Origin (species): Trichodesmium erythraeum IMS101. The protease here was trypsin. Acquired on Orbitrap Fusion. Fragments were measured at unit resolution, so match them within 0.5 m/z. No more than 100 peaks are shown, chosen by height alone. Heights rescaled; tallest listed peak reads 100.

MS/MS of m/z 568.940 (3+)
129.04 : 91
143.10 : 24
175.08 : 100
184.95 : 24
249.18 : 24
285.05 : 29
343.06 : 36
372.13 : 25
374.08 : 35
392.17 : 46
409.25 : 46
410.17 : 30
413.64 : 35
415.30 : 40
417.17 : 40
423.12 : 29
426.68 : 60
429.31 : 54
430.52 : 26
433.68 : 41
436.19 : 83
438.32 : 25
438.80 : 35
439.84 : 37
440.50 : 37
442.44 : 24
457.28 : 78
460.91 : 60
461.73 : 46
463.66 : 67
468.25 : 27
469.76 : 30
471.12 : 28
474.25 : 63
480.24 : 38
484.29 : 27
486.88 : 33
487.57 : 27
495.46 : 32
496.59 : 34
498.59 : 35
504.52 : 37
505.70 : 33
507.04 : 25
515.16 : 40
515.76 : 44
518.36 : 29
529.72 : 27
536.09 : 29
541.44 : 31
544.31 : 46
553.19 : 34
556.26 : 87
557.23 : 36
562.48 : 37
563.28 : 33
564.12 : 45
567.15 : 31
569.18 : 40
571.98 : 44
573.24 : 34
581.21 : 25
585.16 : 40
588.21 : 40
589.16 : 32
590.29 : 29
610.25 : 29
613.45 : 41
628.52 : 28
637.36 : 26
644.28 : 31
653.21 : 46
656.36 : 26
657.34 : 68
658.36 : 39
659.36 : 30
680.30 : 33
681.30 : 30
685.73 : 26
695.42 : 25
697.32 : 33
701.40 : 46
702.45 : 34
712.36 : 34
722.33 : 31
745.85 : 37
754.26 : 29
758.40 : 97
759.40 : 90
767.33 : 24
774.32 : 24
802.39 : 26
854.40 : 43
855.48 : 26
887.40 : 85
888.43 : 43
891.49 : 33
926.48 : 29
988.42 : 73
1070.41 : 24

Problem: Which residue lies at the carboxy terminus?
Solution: R = arginine.

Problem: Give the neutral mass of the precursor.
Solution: Applying (m/z − 1.00728) × 3 yields 1703.798 Da.

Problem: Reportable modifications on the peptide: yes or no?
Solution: No.

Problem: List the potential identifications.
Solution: KSEEDKTETTFAYR (very high)

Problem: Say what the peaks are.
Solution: 175.08 [y1]; 409.25 [y3]; 556.26 [y4]; 657.34 [y5]; 758.40 [y6]; 887.40 [y7]; 988.42 [y8]; 474.25 [b4 or b8++]; 557.23 [y4 M+1]; 888.43 [y7 M+1]

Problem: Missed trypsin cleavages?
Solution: Yes; the enzyme missed 2, after K1 and K6.

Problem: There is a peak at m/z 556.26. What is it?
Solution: The ion at m/z 556.26 is y4, corresponding to the last 4 residues (FAYR), charge 1+.

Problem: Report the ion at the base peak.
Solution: m/z 175.08 is assigned as y1, that is, the last residue (R), charge 1+.

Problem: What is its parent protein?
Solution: Carbohydrate-selective porin OprB (Tery_4465, Q10WC2), residues 228 to 241.